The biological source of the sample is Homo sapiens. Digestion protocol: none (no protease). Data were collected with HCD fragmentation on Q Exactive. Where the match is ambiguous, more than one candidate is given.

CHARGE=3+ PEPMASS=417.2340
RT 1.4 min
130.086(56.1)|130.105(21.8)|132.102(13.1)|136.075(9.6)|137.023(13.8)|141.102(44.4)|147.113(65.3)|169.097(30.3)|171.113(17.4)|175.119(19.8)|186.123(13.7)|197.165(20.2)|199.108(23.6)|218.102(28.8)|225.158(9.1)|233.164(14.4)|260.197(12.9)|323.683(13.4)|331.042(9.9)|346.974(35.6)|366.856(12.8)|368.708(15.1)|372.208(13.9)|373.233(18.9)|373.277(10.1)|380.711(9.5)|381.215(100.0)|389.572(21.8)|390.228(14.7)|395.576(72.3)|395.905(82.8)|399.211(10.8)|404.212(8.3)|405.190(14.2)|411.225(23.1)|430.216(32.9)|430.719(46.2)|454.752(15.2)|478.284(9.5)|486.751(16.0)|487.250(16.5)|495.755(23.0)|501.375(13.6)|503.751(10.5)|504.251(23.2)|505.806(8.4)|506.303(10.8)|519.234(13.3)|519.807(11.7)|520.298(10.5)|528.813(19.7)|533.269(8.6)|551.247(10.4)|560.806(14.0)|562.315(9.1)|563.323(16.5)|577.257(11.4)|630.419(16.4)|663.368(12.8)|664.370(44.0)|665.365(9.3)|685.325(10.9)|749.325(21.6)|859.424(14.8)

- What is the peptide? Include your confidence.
  - RTM[Oxidation]NTEKLLK, secure, 99%

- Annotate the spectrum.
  {"y1+ +K": 147.11, "y2+ +L": 260.20, "y3+ +L": 373.28, "y4+ +K": 501.38, "y5+ +E": 630.42, "b3+ +RTM[Oxidation]": 405.19, "b4+ +N": 519.23, "b6+ +TE": 749.33, "b8++ +KL": 495.76, "y1-NH3+": 130.09, "b6-CH4SO+": 685.33, "b8-H2O++": 486.75, "parent-CH4SO+++": 395.91, "b8-H2O++ iso1": 487.25}

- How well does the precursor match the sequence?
  Error -4.7 ppm vs. calculated m/z 417.2359.

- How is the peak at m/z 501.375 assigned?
  m/z 501.375 = y4+; the last 4 residues (KLLK), charge 1+.